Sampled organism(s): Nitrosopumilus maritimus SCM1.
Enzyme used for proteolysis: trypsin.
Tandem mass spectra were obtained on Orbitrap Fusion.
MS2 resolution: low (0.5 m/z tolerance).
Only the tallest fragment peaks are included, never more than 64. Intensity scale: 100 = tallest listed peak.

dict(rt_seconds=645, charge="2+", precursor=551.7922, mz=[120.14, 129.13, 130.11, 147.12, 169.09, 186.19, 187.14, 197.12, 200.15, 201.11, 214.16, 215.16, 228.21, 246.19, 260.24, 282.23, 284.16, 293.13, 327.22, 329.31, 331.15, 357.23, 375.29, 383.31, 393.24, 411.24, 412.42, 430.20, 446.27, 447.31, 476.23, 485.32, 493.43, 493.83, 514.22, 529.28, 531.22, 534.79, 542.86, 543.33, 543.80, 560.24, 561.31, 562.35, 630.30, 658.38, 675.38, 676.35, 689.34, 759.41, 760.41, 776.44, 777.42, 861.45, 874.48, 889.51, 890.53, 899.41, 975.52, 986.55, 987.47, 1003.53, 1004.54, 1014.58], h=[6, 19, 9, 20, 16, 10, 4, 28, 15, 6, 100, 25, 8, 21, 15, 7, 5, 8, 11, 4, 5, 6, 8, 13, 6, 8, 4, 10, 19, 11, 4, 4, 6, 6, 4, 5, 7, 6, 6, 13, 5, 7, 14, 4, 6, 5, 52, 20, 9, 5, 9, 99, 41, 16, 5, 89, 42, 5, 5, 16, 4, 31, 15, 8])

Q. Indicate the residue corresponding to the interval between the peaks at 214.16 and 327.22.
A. The spacing comes out at 113.06. That corresponds to leucine or isoleucine (L/I), residue mass 113.08.

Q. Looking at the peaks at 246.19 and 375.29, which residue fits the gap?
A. A residue mass of 129.04, that of glutamate (E), matches the observed gap of 129.10.

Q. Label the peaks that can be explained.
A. y1-H2O 129.13, y1 147.12, a2 186.19, b2-NH3 197.12, b2 214.16, y2-H2O 228.21, y2 246.19, b3 327.22, y3-H2O 357.23, y3 375.29, b4-NH3 411.24, y4 446.27, p-H2O++ 542.86, y5 561.31, y5 isotope 562.35, y6-NH3 658.38, y6 675.38, y6 isotope 676.35, y7-NH3 759.41, y7 776.44, y7 isotope 777.42, y8 889.51, y8 isotope 890.53, y9-NH3 986.55, y9-NH3 isotope 987.47, y9 1003.53, y9 isotope 1004.54

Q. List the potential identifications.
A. VNLTNDAEVK
Match confidence: very strong

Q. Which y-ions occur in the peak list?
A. y1, y2, y3, y4, y5, y6, y7, y8 and y9.

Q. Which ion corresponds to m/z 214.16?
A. Assignment for m/z 214.16: b2, i.e. the first 2 residues (VN), charge 1+.

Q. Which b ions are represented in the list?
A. b2 and b3.

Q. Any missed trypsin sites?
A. Zero.